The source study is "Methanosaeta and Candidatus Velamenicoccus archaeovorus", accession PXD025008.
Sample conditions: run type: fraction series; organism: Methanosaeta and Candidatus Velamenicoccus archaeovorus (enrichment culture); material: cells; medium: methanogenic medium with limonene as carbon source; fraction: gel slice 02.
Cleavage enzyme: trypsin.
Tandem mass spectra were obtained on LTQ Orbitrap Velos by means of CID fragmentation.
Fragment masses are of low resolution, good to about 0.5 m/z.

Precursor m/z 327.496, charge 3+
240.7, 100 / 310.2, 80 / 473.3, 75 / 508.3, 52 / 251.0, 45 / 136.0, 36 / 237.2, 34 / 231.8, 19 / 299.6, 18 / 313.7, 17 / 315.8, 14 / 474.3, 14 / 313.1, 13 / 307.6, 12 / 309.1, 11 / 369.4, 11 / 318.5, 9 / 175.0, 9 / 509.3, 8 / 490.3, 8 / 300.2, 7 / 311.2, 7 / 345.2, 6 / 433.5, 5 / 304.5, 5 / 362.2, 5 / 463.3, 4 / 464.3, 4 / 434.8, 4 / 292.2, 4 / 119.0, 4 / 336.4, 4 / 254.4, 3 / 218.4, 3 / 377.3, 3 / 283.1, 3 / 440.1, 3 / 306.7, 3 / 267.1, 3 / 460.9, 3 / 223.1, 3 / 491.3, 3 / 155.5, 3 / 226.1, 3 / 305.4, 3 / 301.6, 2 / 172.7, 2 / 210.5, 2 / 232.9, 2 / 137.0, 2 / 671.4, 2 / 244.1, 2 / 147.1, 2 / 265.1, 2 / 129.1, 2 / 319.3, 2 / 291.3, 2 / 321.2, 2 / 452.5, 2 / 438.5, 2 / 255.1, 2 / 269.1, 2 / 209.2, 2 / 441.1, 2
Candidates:
1. DKTYYYK (confidence 0.99)
Calculated monoisotopic mass: 979.4651 Da
Bond coverage: 6 of 6
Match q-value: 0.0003
Measured neutral mass: 979.466 Da
Stretches of unproven order: none
Peak identities:
240.7, 100 <?> / 310.2, 80 <y2> / 473.3, 75 <y3> / 508.3, 52 <b4> / 251.0, 45 <?> / 136.0, 36 <imm(Y)> / 237.2, 34 <y3^2+> / 231.8, 19 <?> / 299.6, 18 <?> / 313.7, 17 <?> / 315.8, 14 <?> / 474.3, 14 <y3 iso1> / 313.1, 13 <?> / 307.6, 12 <?> / 309.1, 11 <?> / 369.4, 11 <y5^2+> / 318.5, 9 <y4^2+> / 175.0, 9 <?> / 509.3, 8 <b4 iso1> / 490.3, 8 <b4-18> / 300.2, 7 <?> / 311.2, 7 <?> / 345.2, 6 <b3> / 433.5, 5 <y6^2+> / 304.5, 5 <?> / 362.2, 5 <?> / 463.3, 4 <?> / 464.3, 4 <?> / 434.8, 4 <?> / 292.2, 4 <?> / 119.0, 4 <?> / 336.4, 4 <?> / 254.4, 3 <?> / 218.4, 3 <?> / 377.3, 3 <?> / 283.1, 3 <?> / 440.1, 3 <?> / 306.7, 3 <?> / 267.1, 3 <?> / 460.9, 3 <?> / 223.1, 3 <?> / 491.3, 3 <b4-18 iso1> / 155.5, 3 <?> / 226.1, 3 <?> / 305.4, 3 <?> / 301.6, 2 <?> / 172.7, 2 <?> / 210.5, 2 <?> / 232.9, 2 <?> / 137.0, 2 <?> / 671.4, 2 <b5> / 244.1, 2 <b2> / 147.1, 2 <y1> / 265.1, 2 <?> / 129.1, 2 <?> / 319.3, 2 <?> / 291.3, 2 <?> / 321.2, 2 <?> / 452.5, 2 <?> / 438.5, 2 <?> / 255.1, 2 <?> / 269.1, 2 <?> / 209.2, 2 <?> / 441.1, 2 <?>